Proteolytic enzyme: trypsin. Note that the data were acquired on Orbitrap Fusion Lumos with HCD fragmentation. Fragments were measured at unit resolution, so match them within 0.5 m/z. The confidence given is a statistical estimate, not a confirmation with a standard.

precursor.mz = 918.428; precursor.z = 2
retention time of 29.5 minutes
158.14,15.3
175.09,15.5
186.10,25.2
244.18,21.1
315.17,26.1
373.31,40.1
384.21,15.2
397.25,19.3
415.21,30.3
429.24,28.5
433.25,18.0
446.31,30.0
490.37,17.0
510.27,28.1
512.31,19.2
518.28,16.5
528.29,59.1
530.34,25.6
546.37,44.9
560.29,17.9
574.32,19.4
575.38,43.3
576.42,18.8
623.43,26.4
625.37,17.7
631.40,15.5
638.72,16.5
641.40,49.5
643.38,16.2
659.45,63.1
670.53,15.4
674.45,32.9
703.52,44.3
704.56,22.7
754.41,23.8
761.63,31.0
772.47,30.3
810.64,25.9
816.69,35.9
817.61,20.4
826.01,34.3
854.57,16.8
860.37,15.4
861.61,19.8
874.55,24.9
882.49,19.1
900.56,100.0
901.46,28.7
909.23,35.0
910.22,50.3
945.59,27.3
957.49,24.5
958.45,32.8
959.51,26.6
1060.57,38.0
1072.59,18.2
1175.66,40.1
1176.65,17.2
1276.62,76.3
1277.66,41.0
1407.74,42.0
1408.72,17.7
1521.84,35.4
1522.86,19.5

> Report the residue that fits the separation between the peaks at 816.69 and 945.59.
The two peaks differ by 128.90; this matches glutamate (E), residue mass 129.04.

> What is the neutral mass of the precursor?
Computed: 1834.841 Da. Method: (m/z − 1.00728) × 2.

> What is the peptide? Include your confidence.
NAENMTDDEIKEAVTR (0.99)

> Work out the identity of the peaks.
158.14 (a2 or y1-NH3) | 175.09 (y1) | 186.10 (b2) | 315.17 (b3) | 429.24 (b4) | 446.31 (y4) | 560.29 (b5) | 575.38 (y5) | 576.42 (y5 13C) | 631.40 (b11++) | 643.38 (b6-H2O) | 703.52 (y6) | 761.63 (y13++) | 816.69 (y7) | 817.61 (y7 13C) | 826.01 (y14++) | 861.61 (y15++) | 909.23 (parent-H2O++) | 945.59 (y8) | 1060.57 (y9) | 1175.66 (y10) | 1176.65 (y10 13C) | 1276.62 (y11) | 1277.66 (y11 13C) | 1407.74 (y12) | 1408.72 (y12 13C) | 1521.84 (y13) | 1522.86 (y13 13C)

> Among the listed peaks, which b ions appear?
b2, b3, b4, b5 and b11.

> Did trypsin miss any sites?
It contains 1, located after K11.